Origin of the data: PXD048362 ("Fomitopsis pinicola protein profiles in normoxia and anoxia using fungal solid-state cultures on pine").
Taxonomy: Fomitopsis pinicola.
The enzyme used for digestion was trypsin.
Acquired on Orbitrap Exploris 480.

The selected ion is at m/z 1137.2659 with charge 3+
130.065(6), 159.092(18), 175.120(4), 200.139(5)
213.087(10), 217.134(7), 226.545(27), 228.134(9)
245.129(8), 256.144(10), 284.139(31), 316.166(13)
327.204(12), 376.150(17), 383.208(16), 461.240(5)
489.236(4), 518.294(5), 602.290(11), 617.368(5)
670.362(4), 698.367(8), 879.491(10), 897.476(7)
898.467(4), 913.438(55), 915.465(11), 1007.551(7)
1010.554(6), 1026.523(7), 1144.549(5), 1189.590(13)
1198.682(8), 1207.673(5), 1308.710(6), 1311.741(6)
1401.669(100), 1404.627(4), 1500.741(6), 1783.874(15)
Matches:
#1 NLVLASSETLLGLPFAPWVPDYIPVDENSPR (probable, 90%)
Modified residues: none
Chemical formula: C158H241N37O47
Calculated monoisotopic mass: 3408.7606 Da
Share of listed intensity explained: 80%
Backbone bonds with an ion: 12 of 30
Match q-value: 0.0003
From protein: NAD-binding protein (FOMPIDRAFT_50484, S8F9A1)
Residues: 138-168
Precursor neutral mass: 3408.776 Da
Residues whose order the peaks leave open: N1-L2, L4-G12, P14-A16, P17-W18, P20-D21, P24-D26, E27-P30
Ions assigned:
- imm. W, 159.092
- y1, 175.120
- a2, 200.139
- internal PD, 213.087
- internal PF-CO, 217.134
- b2, 228.134
- internal PF, 245.129
- internal PW-CO, 256.144
- internal PW, 284.139
- internal PFA, 316.166
- b3, 327.204
- internal PDY, 376.150
- internal PWV, 383.208
- internal PDYI, 489.236
- y5, 602.290
- internal PFAPWV, 698.367
- b9-H2O, 897.476
- y8, 913.438
- b10-H2O, 1010.554
- y9, 1026.523
- y10, 1189.590
- b12, 1198.682
- b13, 1311.741
- y12, 1401.669
- y13, 1500.741
- y15, 1783.874